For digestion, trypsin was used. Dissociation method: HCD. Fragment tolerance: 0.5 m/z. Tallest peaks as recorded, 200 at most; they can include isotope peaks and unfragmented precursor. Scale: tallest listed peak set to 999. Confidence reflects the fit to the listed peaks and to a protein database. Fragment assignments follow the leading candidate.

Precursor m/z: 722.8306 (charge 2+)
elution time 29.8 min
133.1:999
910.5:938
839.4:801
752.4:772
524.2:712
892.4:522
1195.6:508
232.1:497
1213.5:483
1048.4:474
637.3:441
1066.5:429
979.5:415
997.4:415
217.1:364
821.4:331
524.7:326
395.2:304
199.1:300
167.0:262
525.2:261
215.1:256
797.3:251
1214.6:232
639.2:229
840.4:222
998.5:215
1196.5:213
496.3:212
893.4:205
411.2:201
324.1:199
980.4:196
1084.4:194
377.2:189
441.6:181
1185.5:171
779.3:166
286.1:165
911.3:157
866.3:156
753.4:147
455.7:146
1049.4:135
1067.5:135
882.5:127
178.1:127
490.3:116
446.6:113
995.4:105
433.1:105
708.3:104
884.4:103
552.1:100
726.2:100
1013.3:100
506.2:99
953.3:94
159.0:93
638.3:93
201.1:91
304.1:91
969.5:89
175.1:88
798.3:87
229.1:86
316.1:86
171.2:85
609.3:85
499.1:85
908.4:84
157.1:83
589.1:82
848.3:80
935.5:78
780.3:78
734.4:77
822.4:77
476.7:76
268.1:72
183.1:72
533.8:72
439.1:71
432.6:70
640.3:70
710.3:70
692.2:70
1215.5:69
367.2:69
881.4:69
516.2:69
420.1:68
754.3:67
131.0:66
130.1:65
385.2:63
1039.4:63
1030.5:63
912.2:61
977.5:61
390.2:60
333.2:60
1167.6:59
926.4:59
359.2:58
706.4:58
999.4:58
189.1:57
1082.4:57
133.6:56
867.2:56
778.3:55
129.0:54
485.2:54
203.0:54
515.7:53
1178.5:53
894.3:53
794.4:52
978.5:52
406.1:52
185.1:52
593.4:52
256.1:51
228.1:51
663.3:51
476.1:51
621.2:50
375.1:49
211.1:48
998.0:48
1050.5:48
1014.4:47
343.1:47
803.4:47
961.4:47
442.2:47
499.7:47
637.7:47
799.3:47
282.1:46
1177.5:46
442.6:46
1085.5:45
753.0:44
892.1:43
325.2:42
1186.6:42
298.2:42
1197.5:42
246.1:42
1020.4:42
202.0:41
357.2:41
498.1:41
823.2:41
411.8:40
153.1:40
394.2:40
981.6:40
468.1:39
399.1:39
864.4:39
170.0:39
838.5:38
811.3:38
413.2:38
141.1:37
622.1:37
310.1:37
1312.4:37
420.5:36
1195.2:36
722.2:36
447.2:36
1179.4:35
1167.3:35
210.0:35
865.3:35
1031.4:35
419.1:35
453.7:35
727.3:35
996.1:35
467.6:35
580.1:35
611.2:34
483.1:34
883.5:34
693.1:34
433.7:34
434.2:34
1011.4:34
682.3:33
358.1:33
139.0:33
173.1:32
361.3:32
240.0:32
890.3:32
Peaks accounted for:
133.1: y1
232.1: y2
361.3: y3
201.1: b2
395.2: b3
524.2: b4
637.3: b5
752.4: b6
839.4: b7
910.5: b8
455.7: b8++
997.4: b9
1084.4: b10
1213.5: b11
215.1: y2-NH3
183.1: b2-H2O
377.2: b3-H2O
506.2: b4-H2O
734.4: b6-H2O
821.4: b7-H2O
892.4: b8-H2O
979.5: b9-H2O
1066.5: b10-H2O
1195.6: b11-H2O
367.2: a3
496.3: a4
609.3: a5
969.5: a9
1185.5: a11
822.4: b7-H2O isotope
840.4: b7 isotope
893.4: b8-H2O isotope
911.3: b8 isotope
980.4: b9-H2O isotope
1067.5: b10-H2O isotope
1085.5: b10 isotope
1196.5: b11-H2O isotope
1214.6: b11 isotope
First choice: ISH[+57.0215]ELDSASSEVN
P(correct): 70%